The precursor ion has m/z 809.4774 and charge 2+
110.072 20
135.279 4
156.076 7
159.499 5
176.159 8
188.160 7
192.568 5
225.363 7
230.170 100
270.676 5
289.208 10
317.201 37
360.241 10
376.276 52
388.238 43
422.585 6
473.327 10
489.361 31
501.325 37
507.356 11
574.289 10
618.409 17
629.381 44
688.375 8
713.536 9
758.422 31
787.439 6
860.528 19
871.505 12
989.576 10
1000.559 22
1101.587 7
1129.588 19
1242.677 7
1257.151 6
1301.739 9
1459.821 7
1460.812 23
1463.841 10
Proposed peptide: [TMT6plex]-SALQELEELK[TMT6plex]
Probability correct: 99%
Mods: a TMT 6/10/11-plex tag on the N-terminus and a TMT 6/10/11-plex tag on K10
Molecular formula: C66[13C]8H126N14[15N]2O23
Monoisotopic mass: 1616.9391 Da
Intensity explained: 75%
Backbone bonds with an ion: 9 of 9
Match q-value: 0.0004
Protein: Cell division cycle protein 27 homolog (CDC27, P30260)
Residues: 721-730
Marked peaks: 376.276 (y1+) | 489.361 (y2+) | 618.409 (y3+) | 860.528 (y5+) | 989.576 (y6+) | 1301.739 (y9+) | 317.201 (b1+) | 388.238 (b2+) | 501.325 (b3+) | 629.381 (b4+) | 758.422 (b5+) | 871.505 (b6+) | 1000.559 (b7+) | 1129.588 (b8+) | 1242.677 (b9+) | 289.208 (a1+) | 360.241 (a2+) | 473.327 (a3+) | 230.170 (cleaved tag)

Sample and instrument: The sample derives from Homo sapiens. Digestion was done with trypsin.